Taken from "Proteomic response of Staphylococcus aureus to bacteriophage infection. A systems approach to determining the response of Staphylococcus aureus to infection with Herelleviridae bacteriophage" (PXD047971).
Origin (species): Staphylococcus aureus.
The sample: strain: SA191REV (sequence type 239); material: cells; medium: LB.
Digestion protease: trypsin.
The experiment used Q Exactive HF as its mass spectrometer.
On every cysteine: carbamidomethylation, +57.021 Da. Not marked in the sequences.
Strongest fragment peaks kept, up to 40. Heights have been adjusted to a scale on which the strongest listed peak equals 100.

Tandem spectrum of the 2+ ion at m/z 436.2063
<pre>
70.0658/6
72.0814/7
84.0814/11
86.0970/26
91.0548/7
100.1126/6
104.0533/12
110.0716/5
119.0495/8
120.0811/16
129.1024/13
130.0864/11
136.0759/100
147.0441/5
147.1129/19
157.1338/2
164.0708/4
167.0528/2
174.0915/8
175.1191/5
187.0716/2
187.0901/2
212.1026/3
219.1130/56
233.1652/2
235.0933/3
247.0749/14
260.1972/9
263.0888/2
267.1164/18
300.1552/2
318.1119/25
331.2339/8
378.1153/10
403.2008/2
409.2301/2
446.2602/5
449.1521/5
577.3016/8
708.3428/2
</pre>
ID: YMMDALK, probability 0.99
Molecular formula: C38H62N8O11S2 | Precursor error: +0.1 ppm | Share of listed intensity explained: 67% | Precursor neutral mass: 870.398 Da
Assignments: 84.0814 is imm K-NH3 | 86.0970 is imm L/I | 104.0533 is imm M | 129.1024 is y1-H2O | 130.0864 is y1-NH3 | 136.0759 is imm Y | 147.1129 is y1 | 187.0716 is int(DA) | 235.0933 is int(MM-CO) | 247.0749 is int(MD) | 260.1972 is y2 | 263.0888 is int(MM) | 267.1164 is a2 | 300.1552 is int(DAL) | 318.1119 is int(MDA) | 331.2339 is y3 | 378.1153 is int(MMD) | 446.2602 is y4 | 449.1521 is int(MMDA) | 577.3016 is y5 | 708.3428 is y6